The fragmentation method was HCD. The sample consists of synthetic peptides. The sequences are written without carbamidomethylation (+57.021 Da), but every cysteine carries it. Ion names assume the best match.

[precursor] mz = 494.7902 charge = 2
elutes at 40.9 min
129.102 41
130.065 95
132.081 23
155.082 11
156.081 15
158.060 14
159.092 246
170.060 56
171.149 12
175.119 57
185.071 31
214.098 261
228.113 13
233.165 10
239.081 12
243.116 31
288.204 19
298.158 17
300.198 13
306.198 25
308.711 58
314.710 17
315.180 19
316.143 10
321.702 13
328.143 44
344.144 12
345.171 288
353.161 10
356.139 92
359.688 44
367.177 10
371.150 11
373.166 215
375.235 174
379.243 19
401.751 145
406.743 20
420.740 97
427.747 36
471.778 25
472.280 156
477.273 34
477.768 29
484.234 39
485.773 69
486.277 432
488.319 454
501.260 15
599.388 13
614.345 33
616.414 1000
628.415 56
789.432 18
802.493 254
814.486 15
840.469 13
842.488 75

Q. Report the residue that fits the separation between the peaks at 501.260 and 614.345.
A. The step is 113.085; leucine or isoleucine (L/I) has residue mass 113.084 and matches it.

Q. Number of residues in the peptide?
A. A total of 7 residues.

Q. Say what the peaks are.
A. [(159.092, "Imm-W"), (175.119, "y1"), (288.204, "y2"), (300.198, "y5-NH3++"), (308.711, "y5++"), (315.180, "int. WK"), (345.171, "a2"), (373.166, "b2"), (375.235, "y3"), (401.751, "y6++"), (484.234, "b3-NH3"), (486.277, "parent-NH3++"), (488.319, "y4"), (501.260, "b3"), (599.388, "y5-NH3"), (614.345, "b4"), (616.414, "y5"), (802.493, "y6")]

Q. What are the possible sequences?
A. WWKISLR
Assignment confidence: confident, 99%
Other candidates: none

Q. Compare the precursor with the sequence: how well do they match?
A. The calculated m/z comes out at 494.7900, for an error of +0.4 ppm.